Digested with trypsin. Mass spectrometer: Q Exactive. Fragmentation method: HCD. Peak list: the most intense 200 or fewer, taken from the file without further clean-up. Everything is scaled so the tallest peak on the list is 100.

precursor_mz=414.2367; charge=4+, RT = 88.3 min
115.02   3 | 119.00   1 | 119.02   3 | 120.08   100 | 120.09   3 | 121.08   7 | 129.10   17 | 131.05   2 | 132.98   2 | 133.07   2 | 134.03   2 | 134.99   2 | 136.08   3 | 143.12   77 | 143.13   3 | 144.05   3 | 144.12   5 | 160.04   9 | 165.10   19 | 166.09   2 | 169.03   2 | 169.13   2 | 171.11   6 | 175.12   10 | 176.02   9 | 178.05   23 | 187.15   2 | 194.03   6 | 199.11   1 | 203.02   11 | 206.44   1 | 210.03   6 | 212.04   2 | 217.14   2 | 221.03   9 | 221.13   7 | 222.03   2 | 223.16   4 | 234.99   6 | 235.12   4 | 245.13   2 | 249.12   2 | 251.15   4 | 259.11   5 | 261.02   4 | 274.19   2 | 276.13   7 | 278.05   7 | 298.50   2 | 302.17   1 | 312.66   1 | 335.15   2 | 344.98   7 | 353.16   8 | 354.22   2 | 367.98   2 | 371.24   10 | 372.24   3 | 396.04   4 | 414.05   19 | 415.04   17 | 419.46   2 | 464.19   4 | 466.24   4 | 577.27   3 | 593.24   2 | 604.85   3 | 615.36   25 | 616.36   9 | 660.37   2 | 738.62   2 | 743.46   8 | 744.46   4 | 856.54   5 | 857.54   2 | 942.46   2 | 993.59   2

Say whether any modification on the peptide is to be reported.
None to report.

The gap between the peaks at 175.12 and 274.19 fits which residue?
Peak-to-peak difference 99.07; matches valine (V), residue mass 99.07.

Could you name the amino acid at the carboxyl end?
Arginine (R).

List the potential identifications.
1. GIFQSQHIKPFPVR (very high)

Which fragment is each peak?
120.08 → imm. F
121.08 → imm. F 13C
143.12 → a2
144.12 → a2 13C
171.11 → b2
175.12 → y1
223.16 → int(HI-CO)
251.15 → int(HI)
274.19 → y2
276.13 → int(FQ)
335.15 → int(SQH-H2O)
353.16 → int(SQH)
354.22 → y3-NH3
371.24 → y3
372.24 → y3 13C
466.24 → int(SQHI)
604.85 → y10++
615.36 → y5
616.36 → y5 13C
660.37 → y11-NH3++
743.46 → y6
744.46 → y6 13C
856.54 → y7
857.54 → y7 13C

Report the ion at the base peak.
The ion imm. F accounts for m/z 120.08: the immonium ion of phenylalanine.

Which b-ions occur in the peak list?
b2.

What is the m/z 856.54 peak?
m/z 856.54 corresponds to y7, i.e. the last 7 residues (IKPFPVR), charge 1+.